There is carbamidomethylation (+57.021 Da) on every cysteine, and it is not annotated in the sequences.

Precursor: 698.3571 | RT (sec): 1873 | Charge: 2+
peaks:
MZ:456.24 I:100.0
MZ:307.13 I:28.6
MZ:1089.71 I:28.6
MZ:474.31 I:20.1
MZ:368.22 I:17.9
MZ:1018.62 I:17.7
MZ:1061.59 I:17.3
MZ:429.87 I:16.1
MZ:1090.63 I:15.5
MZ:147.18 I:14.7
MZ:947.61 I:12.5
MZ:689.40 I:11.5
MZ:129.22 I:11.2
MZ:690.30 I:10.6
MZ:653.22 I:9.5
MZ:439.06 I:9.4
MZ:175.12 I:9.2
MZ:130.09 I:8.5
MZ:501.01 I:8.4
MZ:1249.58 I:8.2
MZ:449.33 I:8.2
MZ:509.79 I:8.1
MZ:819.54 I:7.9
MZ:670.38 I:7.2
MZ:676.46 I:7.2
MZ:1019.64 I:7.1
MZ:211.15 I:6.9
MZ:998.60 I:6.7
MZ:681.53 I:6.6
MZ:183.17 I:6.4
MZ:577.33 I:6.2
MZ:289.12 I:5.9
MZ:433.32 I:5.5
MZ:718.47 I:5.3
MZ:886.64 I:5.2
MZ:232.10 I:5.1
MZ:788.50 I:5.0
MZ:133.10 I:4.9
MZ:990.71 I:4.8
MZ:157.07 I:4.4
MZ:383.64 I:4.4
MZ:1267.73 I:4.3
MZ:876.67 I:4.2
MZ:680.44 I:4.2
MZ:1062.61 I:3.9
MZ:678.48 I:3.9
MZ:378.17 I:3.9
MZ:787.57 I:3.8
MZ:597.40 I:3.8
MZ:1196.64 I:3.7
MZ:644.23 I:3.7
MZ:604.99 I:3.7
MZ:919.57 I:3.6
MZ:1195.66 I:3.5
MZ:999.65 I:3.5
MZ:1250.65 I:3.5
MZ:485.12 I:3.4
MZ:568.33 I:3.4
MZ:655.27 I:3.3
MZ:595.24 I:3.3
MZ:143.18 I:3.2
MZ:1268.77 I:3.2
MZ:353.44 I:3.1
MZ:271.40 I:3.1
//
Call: RFEATLTGAAACK
Estimated confidence: confident
Modified residues: only the fixed ones
Intensity explained: 43%
Bonds covered: 8 of 12
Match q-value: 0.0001
Protein: UspA domain-containing protein (TK0001_4715, A0A2N9AVN2)
Residues: 29-41
Taxon: Methylorubrum extorquens
Explained peaks: 129.22 is a1+ or y1-H2O+, 147.18 is y1+, 307.13 is y2+, 378.17 is y3+, 433.32 is b3+, 439.06 is b8++, 449.33 is y4+, 474.31 is b9++, 501.01 is b10-H2O++, 509.79 is b10++, 678.48 is y7+, 689.40 is p-H2O++, 718.47 is b6+, 819.54 is b7+, 876.67 is b8+, 919.57 is a9+, 947.61 is b9+, 990.71 is a10+, 1018.62 is b10+, 1019.64 is b10+ isotope, 1089.71 is b11+, 1090.63 is b11+ isotope, 1249.58 is b12+, 1250.65 is b12+ isotope

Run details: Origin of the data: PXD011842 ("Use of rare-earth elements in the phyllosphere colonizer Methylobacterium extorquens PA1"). Material from Methylorubrum extorquens PA1 was analysed. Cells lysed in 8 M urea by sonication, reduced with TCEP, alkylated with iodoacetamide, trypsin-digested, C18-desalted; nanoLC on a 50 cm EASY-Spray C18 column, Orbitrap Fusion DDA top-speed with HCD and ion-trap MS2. Sample conditions: strain: PA1; material: bacterial cells. Protease: trypsin. Acquisition: HCD on Orbitrap Fusion. Expect fragment mass errors of up to 0.5 m/z.